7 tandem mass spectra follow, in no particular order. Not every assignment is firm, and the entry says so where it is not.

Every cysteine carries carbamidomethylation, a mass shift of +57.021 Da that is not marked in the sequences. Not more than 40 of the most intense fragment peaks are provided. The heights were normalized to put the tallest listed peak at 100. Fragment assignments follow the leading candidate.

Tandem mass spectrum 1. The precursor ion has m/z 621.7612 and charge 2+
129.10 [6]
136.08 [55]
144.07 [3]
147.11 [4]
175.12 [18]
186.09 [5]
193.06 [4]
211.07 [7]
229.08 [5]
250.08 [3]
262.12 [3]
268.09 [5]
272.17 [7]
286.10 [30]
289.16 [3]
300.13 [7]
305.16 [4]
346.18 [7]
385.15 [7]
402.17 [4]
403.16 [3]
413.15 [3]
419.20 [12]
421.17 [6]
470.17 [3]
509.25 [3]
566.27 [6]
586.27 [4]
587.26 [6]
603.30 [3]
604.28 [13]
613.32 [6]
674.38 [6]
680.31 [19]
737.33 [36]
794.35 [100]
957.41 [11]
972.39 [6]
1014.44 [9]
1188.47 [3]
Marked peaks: 175.12 is y1+, 289.16 is y3+, 346.18 is y4+, 509.25 is y5+, 566.27 is y6+, 680.31 is y8+, 737.33 is y9+, 794.35 is y10+, 957.41 is y11+, 1014.44 is y12+, 229.08 is b2+, 286.10 is b3+, 211.07 is b2-H2O+, 268.09 is b3-H2O+, 144.07 is a1+, 136.08 is immonium Y
Matches:
1) [+42.0106]-EGGYGGGGGYGGGR | 0.85
2) anything else | 0.15
Modifications: acetylation on the N-terminus
Calculated mass: 1241.5061 Da
Precursor error: +1.4 ppm

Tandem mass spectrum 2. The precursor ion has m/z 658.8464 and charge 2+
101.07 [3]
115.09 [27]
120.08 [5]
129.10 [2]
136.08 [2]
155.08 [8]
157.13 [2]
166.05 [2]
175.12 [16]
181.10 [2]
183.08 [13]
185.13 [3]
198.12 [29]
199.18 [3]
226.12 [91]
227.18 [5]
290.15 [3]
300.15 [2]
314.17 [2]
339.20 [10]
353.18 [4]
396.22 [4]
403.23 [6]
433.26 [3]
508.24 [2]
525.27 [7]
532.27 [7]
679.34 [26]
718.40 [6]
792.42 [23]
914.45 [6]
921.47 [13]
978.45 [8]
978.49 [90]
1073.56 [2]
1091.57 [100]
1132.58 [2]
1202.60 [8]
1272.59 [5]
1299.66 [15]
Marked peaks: 175.12 is y1+, 290.15 is y2+, 403.23 is y3+, 532.27 is y4+, 679.34 is y5+, 792.42 is y6+, 921.47 is y7+, 978.49 is y8+, 1091.57 is y9+, 226.12 is b2+, 339.20 is b3+, 396.22 is b4+, 525.27 is b5+, 1073.56 is y9-H2O+, 1202.60 is y10-NH3+, 508.24 is b5-NH3+, 198.12 is a2+, 300.15 is internal LGE, 101.07 is immonium Q, 120.08 is immonium F
Matches:
1) [+26.0157]-AQLGEIFELDR | 0.85
2) anything else | 0.15
Modifications: an acetaldehyde adduct on the N-terminus
Calculated mass: 1315.6772 Da
Precursor error: +0.8 ppm

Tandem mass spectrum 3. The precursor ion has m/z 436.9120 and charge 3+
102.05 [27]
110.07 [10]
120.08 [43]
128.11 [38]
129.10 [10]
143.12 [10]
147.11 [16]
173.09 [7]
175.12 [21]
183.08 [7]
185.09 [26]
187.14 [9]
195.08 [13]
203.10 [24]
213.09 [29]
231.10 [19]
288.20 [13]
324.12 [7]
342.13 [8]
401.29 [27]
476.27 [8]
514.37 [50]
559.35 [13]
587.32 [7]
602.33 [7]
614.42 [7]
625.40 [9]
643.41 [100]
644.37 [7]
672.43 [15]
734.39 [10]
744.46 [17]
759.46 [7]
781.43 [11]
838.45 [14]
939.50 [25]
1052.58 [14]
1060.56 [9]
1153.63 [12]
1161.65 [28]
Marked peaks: 147.11 is y1+, 476.27 is y4+, 1161.65 is y10+, 587.32 is b5+, 734.39 is b6+, 129.10 is y1-H2O+, 102.05 is immonium E, 120.08 is immonium F
Matches:
1) FPKAE[+14.0157]FVEVTK | 0.40
2) FPK[+14.0157]AEFVEVTK | 0.35
3) anything else | 0.25
Same sequence; the site is what is uncertain.

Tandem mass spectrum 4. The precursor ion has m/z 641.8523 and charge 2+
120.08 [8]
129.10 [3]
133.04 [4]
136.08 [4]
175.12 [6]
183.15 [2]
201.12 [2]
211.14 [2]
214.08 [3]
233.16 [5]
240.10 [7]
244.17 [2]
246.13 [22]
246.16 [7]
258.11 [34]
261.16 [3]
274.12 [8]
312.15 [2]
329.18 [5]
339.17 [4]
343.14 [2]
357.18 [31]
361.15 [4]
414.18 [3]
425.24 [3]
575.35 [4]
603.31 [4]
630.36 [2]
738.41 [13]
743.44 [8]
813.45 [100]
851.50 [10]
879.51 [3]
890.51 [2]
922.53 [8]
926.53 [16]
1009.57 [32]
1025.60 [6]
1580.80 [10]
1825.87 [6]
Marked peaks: 175.12 is y1+, 246.16 is y2+, 603.31 is y5+, 813.45 is y7+, 926.53 is y8+, 1025.60 is y9+, 258.11 is b2+, 357.18 is b3+, 240.10 is b2-H2O+, 339.17 is b3-H2O+, 329.18 is a3+, 183.15 is internal IP-CO, 211.14 is internal IP
Matches:
1) [+42.0106]-TNVIPIIEDAR | 0.85
2) anything else | 0.15
Modifications: acetylation on the N-terminus
Calculated mass: 1281.6929 Da
Precursor error: -2.2 ppm

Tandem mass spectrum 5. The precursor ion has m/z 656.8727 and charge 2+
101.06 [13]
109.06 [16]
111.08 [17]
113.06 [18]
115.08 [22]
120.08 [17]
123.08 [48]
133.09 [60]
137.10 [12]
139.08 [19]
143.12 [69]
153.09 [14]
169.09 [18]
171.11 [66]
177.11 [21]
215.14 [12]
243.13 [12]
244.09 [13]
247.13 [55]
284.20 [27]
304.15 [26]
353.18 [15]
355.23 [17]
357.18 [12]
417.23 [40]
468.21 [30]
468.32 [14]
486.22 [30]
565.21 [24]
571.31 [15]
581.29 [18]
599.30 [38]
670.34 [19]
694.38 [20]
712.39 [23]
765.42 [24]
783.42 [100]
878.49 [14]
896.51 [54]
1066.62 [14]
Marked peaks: 247.13 is y2+, 304.15 is y3+, 417.23 is y4+, 243.13 is b2+, 486.22 is b4+, 599.30 is b5+, 712.39 is b6+, 783.42 is b7+, 896.51 is b8+, 1066.62 is b10+, 353.18 is b3-H2O+, 468.21 is b4-H2O+, 581.29 is b5-H2O+, 694.38 is b6-H2O+, 765.42 is b7-H2O+, 878.49 is b8-H2O+, 215.14 is a2+, 571.31 is a5+, 143.12 is internal LG-CO, 171.11 is internal LG, 244.09 is internal QD, 284.20 is internal ILG, 355.23 is internal AILG, 357.18 is internal LQD
Matches:
1) ELQDIIAILGLD | 0.99
Modifications: none
Calculated mass: 1311.7286 Da
Precursor error: +1.7 ppm

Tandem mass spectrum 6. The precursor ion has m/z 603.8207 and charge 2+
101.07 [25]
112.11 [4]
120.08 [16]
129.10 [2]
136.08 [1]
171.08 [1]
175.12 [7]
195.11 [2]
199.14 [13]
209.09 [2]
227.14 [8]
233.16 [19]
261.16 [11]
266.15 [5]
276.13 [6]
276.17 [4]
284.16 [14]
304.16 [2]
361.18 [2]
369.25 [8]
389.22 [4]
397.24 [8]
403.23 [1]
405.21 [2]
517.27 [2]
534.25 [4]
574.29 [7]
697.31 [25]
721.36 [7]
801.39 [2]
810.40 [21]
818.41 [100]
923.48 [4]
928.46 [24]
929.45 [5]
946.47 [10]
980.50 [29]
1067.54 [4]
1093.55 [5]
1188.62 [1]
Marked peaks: 175.12 is y1+, 276.17 is y2+, 405.21 is y3+, 534.25 is y4+, 697.31 is y5+, 810.40 is y6+, 923.48 is y7+, 980.50 is y8+, 1067.54 is y9+, 227.14 is b2+, 284.16 is b3+, 397.24 is b4+, 266.15 is b3-H2O+, 112.11 is a1+, 199.14 is a2+, 369.25 is a4+, 136.08 is immonium Y
Matches:
1) [+26.0157]-ISGLIYEETR | 0.80
2) anything else | 0.20
Likely interfering peptide: LFQPFGNVER (2+, m/z 603.82): 261.16 is b2+, 304.16 is y2+, 389.22 is b3+, 403.23 is y3+, 517.27 is y4+, 574.29 is y5+, 721.36 is y6+, 818.41 is y7+, 946.47 is y8+, 1093.55 is y9+

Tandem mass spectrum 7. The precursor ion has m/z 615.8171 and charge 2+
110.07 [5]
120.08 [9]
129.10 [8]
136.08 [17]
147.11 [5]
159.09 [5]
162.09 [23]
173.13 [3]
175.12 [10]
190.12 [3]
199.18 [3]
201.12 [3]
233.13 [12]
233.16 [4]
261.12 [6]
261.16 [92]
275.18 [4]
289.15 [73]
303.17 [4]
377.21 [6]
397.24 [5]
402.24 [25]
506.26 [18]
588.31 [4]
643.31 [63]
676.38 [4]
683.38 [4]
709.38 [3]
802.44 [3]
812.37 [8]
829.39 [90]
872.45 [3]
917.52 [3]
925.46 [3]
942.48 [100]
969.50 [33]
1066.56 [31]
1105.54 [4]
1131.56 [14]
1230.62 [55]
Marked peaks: 175.12 is y1+, 377.21 is y3+, 506.26 is y4+, 643.31 is y5+, 829.39 is y6+, 942.48 is y7+, 1105.54 is y8+, 289.15 is b2+, 402.24 is b3+, 588.31 is b4+, 812.37 is y6-NH3+, 925.46 is y7-NH3+, 261.16 is a2+, 1230.62 is precursor+, 110.07 is immonium H, 136.08 is immonium Y, 159.09 is immonium W
Matches:
1) [+26.0157]-VYLWHETTR | 0.75
2) anything else | 0.25

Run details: Sample organism: Nicotiana benthamiana. Proteins were subjected to digestion with trypsin. Charge deconvolution was applied to those fragments whose charge was readable.